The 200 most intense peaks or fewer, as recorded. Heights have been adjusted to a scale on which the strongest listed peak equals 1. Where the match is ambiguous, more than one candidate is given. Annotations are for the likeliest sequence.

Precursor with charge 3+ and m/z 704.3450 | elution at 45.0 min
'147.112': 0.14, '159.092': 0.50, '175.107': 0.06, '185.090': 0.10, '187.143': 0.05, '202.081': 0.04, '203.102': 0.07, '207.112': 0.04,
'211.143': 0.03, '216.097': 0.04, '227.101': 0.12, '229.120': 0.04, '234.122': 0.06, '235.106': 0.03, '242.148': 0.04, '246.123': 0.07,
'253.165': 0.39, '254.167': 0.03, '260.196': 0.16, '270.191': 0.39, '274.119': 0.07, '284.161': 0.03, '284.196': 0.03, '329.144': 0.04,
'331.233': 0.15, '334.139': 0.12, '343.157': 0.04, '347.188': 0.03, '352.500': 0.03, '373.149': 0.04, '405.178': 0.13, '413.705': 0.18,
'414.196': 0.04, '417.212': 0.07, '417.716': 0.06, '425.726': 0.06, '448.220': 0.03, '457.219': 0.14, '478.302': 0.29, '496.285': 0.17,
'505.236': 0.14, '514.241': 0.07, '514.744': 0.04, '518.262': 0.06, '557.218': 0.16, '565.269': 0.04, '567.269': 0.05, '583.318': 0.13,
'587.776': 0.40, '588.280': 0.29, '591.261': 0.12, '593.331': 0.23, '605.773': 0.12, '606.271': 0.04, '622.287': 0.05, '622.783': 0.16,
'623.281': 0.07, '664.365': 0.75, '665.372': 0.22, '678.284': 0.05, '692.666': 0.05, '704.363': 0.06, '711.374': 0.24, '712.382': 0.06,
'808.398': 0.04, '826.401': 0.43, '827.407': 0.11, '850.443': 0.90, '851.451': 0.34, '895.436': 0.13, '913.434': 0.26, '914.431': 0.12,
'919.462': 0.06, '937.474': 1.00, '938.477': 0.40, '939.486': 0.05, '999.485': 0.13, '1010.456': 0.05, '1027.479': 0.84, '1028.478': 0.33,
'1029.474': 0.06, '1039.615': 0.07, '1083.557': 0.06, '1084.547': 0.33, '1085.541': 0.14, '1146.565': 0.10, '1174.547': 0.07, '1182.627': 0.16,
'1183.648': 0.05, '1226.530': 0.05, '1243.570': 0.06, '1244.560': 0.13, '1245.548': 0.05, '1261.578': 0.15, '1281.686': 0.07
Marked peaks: y1 +K (147.112) | y2 +I (260.196) | y3 +A (331.233) | y4 +F (478.302) | y5 +D (593.331) | y6 +A (664.365) | y7 +W (850.443) | y7^2+ (425.726) | y8 +S (937.474) | y9 +F (1084.547) | b2 +IR (270.191) | b4 +PE (496.285) | b5 +S (583.318) | b6 +Q (711.374) | b7 +D (826.401) | b7^2+ (413.705) | b8 +S (913.434) | b8^2+ (457.219) | b9 +N (1027.479) | b9^2+ (514.241) | b10 +F (1174.547) | b10^2+ (587.776) | b11 +S (1261.578) | y7-NH3^2+ (417.212) | y8-H2O (919.462) | b2-NH3 (253.165) | b6-H2O^2+ (347.188) | b7-H2O (808.398) | b8-H2O^2+ (448.220) | b9-NH3 (1010.456) | b9-H2O^2+ (505.236) | b11-H2O (1243.570) | b11-NH3 (1244.560) | b11-H2O^2+ (622.287) | b11-NH3^2+ (622.783) | a9 (999.485) | internal SN (202.081) | internal FS-CO (207.112) | internal SQ (216.097) | internal PE (227.101) | internal FS (235.106) | internal SW-CO (246.123) | internal SW (274.119) | internal ADF (334.139) | internal WAD (373.149) | internal ADFA (405.178) | internal PESQD (557.218) | Imm-W (159.092) | b2-NH3 iso1 (254.167) | y7-NH3^2+ iso1 (417.716) | b9^2+ iso1 (514.744) | b10^2+ iso1 (588.280) | b11-NH3^2+ iso1 (623.281) | y6 iso1 (665.372) | b6 iso1 (712.382) | b7 iso1 (827.407) | y7 iso1 (851.451) | b8 iso1 (914.431) | y8 iso1 (938.477) | y8 iso2 (939.486) | b9 iso1 (1028.478) | b9 iso2 (1029.474)
Ranking:
- IRPESQDSNFSWADFAIK (high)
Calculated mass: 2110.0120 Da
Bond coverage: 15 of 17
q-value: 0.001
Observed mass: 2110.013 Da
Specificity: one end was not made by the enzyme

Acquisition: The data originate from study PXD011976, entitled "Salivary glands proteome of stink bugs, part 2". The material is from Nezara viridula. Conditions of this sample: material: salivary glands; sex and stage: mature female; extract: soluble protein extract, trypsin digest. The digestion used trypsin. Data were collected on Q Exactive Plus.